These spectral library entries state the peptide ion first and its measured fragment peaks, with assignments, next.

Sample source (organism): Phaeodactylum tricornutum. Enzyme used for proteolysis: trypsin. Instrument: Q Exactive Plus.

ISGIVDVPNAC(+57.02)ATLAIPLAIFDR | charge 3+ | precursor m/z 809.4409
1668.740 | 3
1280.637 | 4 b13-H2O
1026.452 | 5
1015.591 | 26 y9
998.472 | 3
966.521 | 3 b10
944.556 | 15 y8
889.496 | 3
831.469 | 100 y7
799.375 | 3
771.357 | 3
734.418 | 4 y6
710.317 | 4
700.370 | 2
684.388 | 14 b7
638.361 | 2
621.337 | 15 y5
615.252 | 5 internal-PNAC(+57.02)AT
597.238 | 16
585.323 | 4 b6
580.213 | 3
571.311 | 3
551.285 | 2
530.307 | 11
514.201 | 3
495.266 | 2
472.237 | 3
470.296 | 3 b5
443.172 | 3 internal-PNAC(+57.02)
416.238 | 9 y7 2+
400.187 | 2
395.264 | 3 internal-LAIP
384.185 | 2
371.227 | 7 b4
367.272 | 2
357.211 | 10 internal-SGIV
352.160 | 2
343.233 | 14 a4
333.120 | 2 internal-C(+57.02)AT
316.112 | 3
312.155 | 2 internal-DVP
300.153 | 2
286.175 | 3 internal-ATL
283.139 | 8 internal-PNA
282.179 | 5 internal-AIP
270.106 | 2
266.150 | 3
265.117 | 2
259.090 | 3
258.144 | 10 b3
244.128 | 15
243.133 | 2
242.150 | 4
240.133 | 5 b3-H2O
238.199 | 3
230.114 | 4
229.116 | 3
228.133 | 4
227.172 | 2
227.100 | 2
215.137 | 5 internal-TL
214.118 | 2
213.159 | 3 internal-IV
212.102 | 4 internal-PN
211.144 | 12 internal-IP
207.112 | 4
204.134 | 3
201.122 | 22 b2
200.138 | 3
200.103 | 2
197.126 | 5 internal-VP
187.865 | 2
187.143 | 3 internal-TL-CO
187.070 | 2
185.128 | 2 internal-LA
183.148 | 12 internal-IP-CO
183.111 | 7 b2-H2O
175.118 | 24 y1
173.128 | 4 a2
Posterior probability: 0.99

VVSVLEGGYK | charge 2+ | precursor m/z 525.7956
951.515 | 4 y9
852.443 | 40 y8
840.405 | 4
798.462 | 2
766.406 | 2
765.413 | 6 y7
720.357 | 3
683.441 | 2
666.344 | 17 y6
649.331 | 3
577.331 | 3
569.260 | 2
567.285 | 2
553.260 | 13 y5
543.271 | 3
535.249 | 3 y5-H2O
511.288 | 4
492.249 | 3
469.234 | 5
460.228 | 3
424.218 | 21 y4
367.197 | 7 y3
328.203 | 9
310.176 | 6 y2
300.191 | 2 internal-SVL
286.176 | 4 b3
268.165 | 8 b3-H2O
263.102 | 3
260.196 | 4
258.145 | 2
244.165 | 2
243.134 | 4 internal-LE
235.106 | 3
233.128 | 2
228.133 | 3
226.118 | 2
219.149 | 2
215.139 | 5 internal-LE-CO
213.087 | 5
212.103 | 2
211.144 | 3
207.112 | 2
204.134 | 5
201.123 | 5
200.138 | 2
199.180 | 2
199.144 | 26 b2
199.071 | 2
198.087 | 2
197.128 | 5
193.097 | 2
187.144 | 3
187.108 | 10 internal-VS
186.123 | 4
185.165 | 4
185.092 | 2
183.149 | 4
183.113 | 3
181.097 | 2
175.119 | 14
173.128 | 6
173.092 | 2
171.149 | 87 a2
171.115 | 3
171.076 | 2
169.133 | 3
169.097 | 3 internal-VS-H2O
167.092 | 2
159.112 | 10 internal-VS-CO
159.091 | 6
159.076 | 3
158.092 | 3
157.133 | 4
157.097 | 2
155.081 | 5
147.113 | 19 y1
143.118 | 8
141.102 | 4
141.066 | 4
136.076 | 30 imm Y
131.081 | 2
130.086 | 12 y1-NH3
130.065 | 3
129.102 | 43 y1-H2O
129.066 | 3
127.087 | 3
120.081 | 32
115.087 | 3
113.071 | 4
112.087 | 2
110.072 | 13
102.055 | 10 imm E
101.071 | 9
88.040 | 5
87.056 | 5
86.097 | 100 imm L/I
84.081 | 29 imm K-NH3
84.045 | 15 imm E-H2O
74.061 | 10
73.085 | 6
Posterior probability: 0.99

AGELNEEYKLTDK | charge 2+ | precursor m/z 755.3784
1513.704 | 6
1266.670 | 9
1220.601 | 5
1139.545 | 7 y9
1116.539 | 6
1083.563 | 6
1074.381 | 2
1073.493 | 27
1007.493 | 8 y8-H2O
1000.484 | 27
918.445 | 6
896.480 | 6 y7
894.456 | 5
871.879 | 5
789.354 | 6
746.345 | 21
745.861 | 7
740.362 | 9
737.830 | 5
733.342 | 8
723.826 | 5
695.304 | 6
641.308 | 5
588.297 | 100
580.285 | 5
579.796 | 7
559.790 | 5
509.764 | 6
501.250 | 6
446.214 | 5
436.229 | 50
403.161 | 5
371.193 | 5 b4
363.182 | 5 y3
345.134 | 5
300.155 | 5
296.105 | 22
272.171 | 72
262.139 | 5 y2
258.145 | 5
258.106 | 27 b3
244.165 | 19
244.092 | 6
240.134 | 5
235.867 | 4
230.112 | 5 a3
219.197 | 4
219.112 | 4
197.129 | 4
196.535 | 4
191.116 | 9
187.072 | 6
181.096 | 6
175.119 | 48
159.076 | 6
158.092 | 8
147.112 | 16 y1
147.101 | 5
136.078 | 29 imm Y
133.042 | 4
131.081 | 5
130.086 | 8 y1-NH3
129.102 | 43 y1-H2O
129.065 | 16 b2
120.080 | 51
115.087 | 7
110.071 | 18
105.326 | 4
Posterior probability: 0.99

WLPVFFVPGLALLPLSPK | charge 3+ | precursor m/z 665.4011
1204.770 | 3 y12
1105.696 | 31 y11
1043.576 | 4 b9
1041.606 | 3
1008.644 | 13 y10
951.625 | 4 y9
928.528 | 8
921.481 | 4
889.503 | 9 b7
870.436 | 2
862.527 | 4
857.485 | 7
845.501 | 1
838.536 | 32 y8
790.426 | 13 b6
776.404 | 8
775.511 | 1
767.499 | 31 y7
762.428 | 2 a6
744.401 | 11
733.426 | 1
732.409 | 1
677.343 | 5
661.369 | 2
658.391 | 1
654.416 | 38 y6
649.349 | 4
643.361 | 9 b5
636.399 | 2
604.348 | 2
594.307 | 2
590.333 | 27 internal-PVFFV
565.371 | 12 internal-PGLALL
562.338 | 9
553.351 | 12 y11 2+
546.303 | 2
541.333 | 100 y5
538.383 | 2
537.373 | 4
530.272 | 2
524.338 | 2
523.326 | 7 y5-H2O
515.328 | 2
496.287 | 2 b4
491.264 | 35 internal-PVFF
464.765 | 2
463.269 | 19
457.282 | 1 internal-LPVF
452.284 | 15 internal-PGLAL
447.235 | 2
443.266 | 2
433.222 | 1
424.291 | 5
411.259 | 4 y8-NH3 2+
394.212 | 7 internal-VFF
344.196 | 37 internal-PVF
339.202 | 24 internal-PGLA
331.197 | 24 y3
324.228 | 1 internal-LLP
316.201 | 1
313.185 | 2 y3-H2O
311.205 | 7
300.170 | 14 b2
298.210 | 3 internal-LAL
298.176 | 15 internal-PLS
295.144 | 9 internal-FF
283.142 | 2
280.165 | 4 internal-PLS-H2O
272.205 | 2
272.175 | 49 a2
271.168 | 6 y5 2+
268.165 | 22 internal-PGL
267.149 | 5 internal-FF-CO
255.149 | 27
247.143 | 3 internal-VF
244.165 | 37 y2
242.150 | 2 internal-GLA
240.170 | 8
227.175 | 2 internal-LL
227.154 | 5
226.154 | 7 y2-H2O
219.149 | 2 internal-VF-CO
211.143 | 6 internal-LP
201.124 | 2 internal-LS
200.143 | 11
199.180 | 4 internal-LL-CO
197.128 | 25 internal-PV
187.086 | 7
185.128 | 7 internal-LA
185.091 | 2 internal-SP
183.149 | 5 internal-LP-CO
175.119 | 2
172.107 | 1
169.133 | 21 internal-PV-CO
159.091 | 13 imm W
157.133 | 5 internal-LA-CO
157.097 | 1 y3-H2O 2+
155.081 | 28 internal-PG
147.112 | 7 y1
144.080 | 4
Posterior probability: 0.99

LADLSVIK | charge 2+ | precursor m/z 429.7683
745.438 | 4 y7
674.403 | 2 y6
646.370 | 4
645.354 | 3
644.394 | 6
559.379 | 1 y5
545.325 | 3
531.342 | 2
468.242 | 2
441.270 | 2
436.228 | 4
416.284 | 3
397.205 | 4
387.184 | 2 internal-ADLS
369.175 | 4
359.026 | 10
347.225 | 2
342.197 | 2
341.015 | 2
328.185 | 14
322.185 | 2
317.216 | 5
316.146 | 1 internal-DLS
301.226 | 1
300.154 | 1 b3
298.138 | 2 internal-DLS-H2O
282.181 | 2
260.196 | 6 y2
242.185 | 7 y2-H2O
236.137 | 2
229.117 | 18
215.138 | 16 y4-NH3 2+
213.158 | 4
204.133 | 16
201.122 | 7
199.180 | 1
197.128 | 2
187.143 | 65
187.108 | 4
185.164 | 17
185.128 | 4 b2
183.111 | 1
175.118 | 9
173.127 | 1
171.112 | 2
170.059 | 1
169.132 | 3
167.055 | 2
159.090 | 1
159.075 | 1
158.092 | 2
157.133 | 9 a2
149.044 | 2
147.112 | 9 y1
143.117 | 6
141.065 | 2
136.075 | 5
130.086 | 5 y1-NH3
129.102 | 31 y1-H2O
127.086 | 3
120.080 | 10
115.086 | 1
110.071 | 3
102.055 | 3
101.071 | 8
98.984 | 1
91.057 | 4
88.039 | 2 imm D
87.055 | 2
86.097 | 100 imm L/I
84.081 | 11 imm K-NH3
84.045 | 5
74.060 | 8
73.047 | 2
72.081 | 34 imm V
70.065 | 11
70.029 | 2
69.070 | 1
Posterior probability: 0.95